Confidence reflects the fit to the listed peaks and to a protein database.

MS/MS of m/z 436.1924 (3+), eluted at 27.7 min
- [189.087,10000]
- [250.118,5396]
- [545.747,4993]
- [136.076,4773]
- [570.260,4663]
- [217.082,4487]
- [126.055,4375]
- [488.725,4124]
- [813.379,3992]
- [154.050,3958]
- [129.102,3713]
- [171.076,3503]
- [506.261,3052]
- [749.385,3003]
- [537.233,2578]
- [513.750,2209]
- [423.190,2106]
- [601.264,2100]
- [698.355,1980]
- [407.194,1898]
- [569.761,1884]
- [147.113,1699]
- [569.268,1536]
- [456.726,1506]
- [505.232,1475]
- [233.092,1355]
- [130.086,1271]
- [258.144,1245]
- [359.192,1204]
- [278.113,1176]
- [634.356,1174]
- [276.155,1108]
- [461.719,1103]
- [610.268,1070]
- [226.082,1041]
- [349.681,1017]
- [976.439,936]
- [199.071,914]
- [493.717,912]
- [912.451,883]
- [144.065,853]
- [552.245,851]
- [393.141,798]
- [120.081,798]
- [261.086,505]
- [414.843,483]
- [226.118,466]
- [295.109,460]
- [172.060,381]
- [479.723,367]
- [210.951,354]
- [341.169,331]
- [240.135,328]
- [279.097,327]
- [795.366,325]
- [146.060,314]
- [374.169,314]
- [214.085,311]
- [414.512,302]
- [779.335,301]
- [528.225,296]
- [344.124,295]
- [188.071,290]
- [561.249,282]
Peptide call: SENYDKFM[Oxidation]EK [0.99]
Chemical formula: C56H83N13O21S; Monoisotopic mass: 1305.5547 Da; Mass error: +0.5 ppm; Matched intensity: 76%; Protein: Fatty acid-binding protein, intestinal (FABP2, P12104); Precursor neutral mass: 1305.555 Da; Stretches of unproven order: none
Annotation: 147.113 = y_1, 276.155 = y_2, 423.190 = y_3, 570.260 = y_4, 698.355 = y_5, 349.681 = y_5++, 813.379 = y_6, 407.194 = y_6++, 976.439 = y_7, 488.725 = y_7++, 545.747 = y_8++, 610.268 = y_9++, 217.082 = b_2, 129.102 = y_1-H2O, 130.086 = y_1-NH3, 258.144 = y_2-H2O, 359.192 = y_3-CH4SO, 506.261 = y_4-CH4SO, 552.245 = y_4-H2O, 634.356 = y_5-CH4SO, 341.169 = y_5-NH3++, 749.385 = y_6-CH4SO, 795.366 = y_6-H2O, 912.451 = y_7-CH4SO, 456.726 = y_7-CH4SO++, 479.723 = y_7-H2O++, 513.750 = y_8-CH4SO++, 537.233 = y_8-NH3++, 601.264 = y_9-H2O++, 199.071 = b_2-H2O, 189.087 = a_2, 250.118 = int(NY-CO), 278.113 = int(NY), 279.097 = int(YD), 295.109 = int(FM[Oxidation]), 393.141 = int(NYD), 120.081 = imm. F, 136.076 = imm. Y

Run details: Taxonomy: Homo sapiens. Protein digestion was performed with trypsin. How were the ions fragmented? By HCD.